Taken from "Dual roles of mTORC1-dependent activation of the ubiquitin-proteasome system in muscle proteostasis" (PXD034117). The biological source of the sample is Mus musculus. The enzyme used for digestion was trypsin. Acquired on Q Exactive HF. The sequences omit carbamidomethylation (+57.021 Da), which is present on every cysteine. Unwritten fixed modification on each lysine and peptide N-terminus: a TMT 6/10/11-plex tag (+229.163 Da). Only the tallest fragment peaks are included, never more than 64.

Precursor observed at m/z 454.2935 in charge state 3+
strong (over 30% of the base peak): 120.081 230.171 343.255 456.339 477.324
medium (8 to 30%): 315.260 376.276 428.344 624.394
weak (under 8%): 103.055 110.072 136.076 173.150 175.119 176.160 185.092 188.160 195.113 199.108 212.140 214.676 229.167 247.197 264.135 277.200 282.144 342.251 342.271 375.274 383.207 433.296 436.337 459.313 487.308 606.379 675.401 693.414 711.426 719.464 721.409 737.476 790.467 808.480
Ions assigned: 120.081 (immonium F) | 185.092 (PS internal) | 195.113 (PP internal) | 230.171 (intact tag) | 264.135 (PPS-H2O internal) | 282.144 (PPS internal) | 315.260 (a1) | 343.255 (b1) | 376.276 (y1) | 428.344 (a2) | 456.339 (b2) | 459.313 (y2-H2O) | 477.324 (y2) | 606.379 (y3-H2O) | 624.394 (y3) | 693.414 (y4-H2O) | 711.426 (y4) | 719.464 (b5-H2O) | 737.476 (b5) | 790.467 (y5-H2O) | 808.480 (y5)
Call: LIPPSFTK (about even, 50%); alternatively IIPPSFTK (about even, 50%)
These differ only by I and L, which have the same mass.
Precursor neutral mass: 1359.859 Da